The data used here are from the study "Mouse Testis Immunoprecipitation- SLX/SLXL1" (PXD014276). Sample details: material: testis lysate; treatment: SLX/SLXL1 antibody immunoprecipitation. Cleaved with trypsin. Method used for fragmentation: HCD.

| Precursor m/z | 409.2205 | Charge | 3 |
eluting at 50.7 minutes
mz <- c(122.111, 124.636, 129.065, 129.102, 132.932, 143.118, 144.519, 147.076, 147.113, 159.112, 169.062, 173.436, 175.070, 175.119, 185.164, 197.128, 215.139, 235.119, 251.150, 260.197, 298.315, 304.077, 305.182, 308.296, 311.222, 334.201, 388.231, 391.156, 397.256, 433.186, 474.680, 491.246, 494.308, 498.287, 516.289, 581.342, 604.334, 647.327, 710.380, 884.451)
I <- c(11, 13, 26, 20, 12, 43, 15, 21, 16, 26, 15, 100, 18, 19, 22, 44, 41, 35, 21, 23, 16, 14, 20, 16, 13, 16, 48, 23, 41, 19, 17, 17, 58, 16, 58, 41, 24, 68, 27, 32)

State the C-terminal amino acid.
Lysine, symbol K.

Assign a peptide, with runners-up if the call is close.
* ELVSSESPHLK	0.99

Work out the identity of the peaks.
129.10 (y1-H2O), 147.11 (y1), 215.14 (a2), 260.20 (y2), 397.26 (y3), 494.31 (y4), 581.34 (y5), 710.38 (y6), 884.45 (y8)

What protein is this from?
Protein phosphatase Slingshot homolog 2 (Ssh2, Q5SW75), residues 1277 to 1287.

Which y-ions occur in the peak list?
y1, y2, y3, y4, y5, y6 and y8.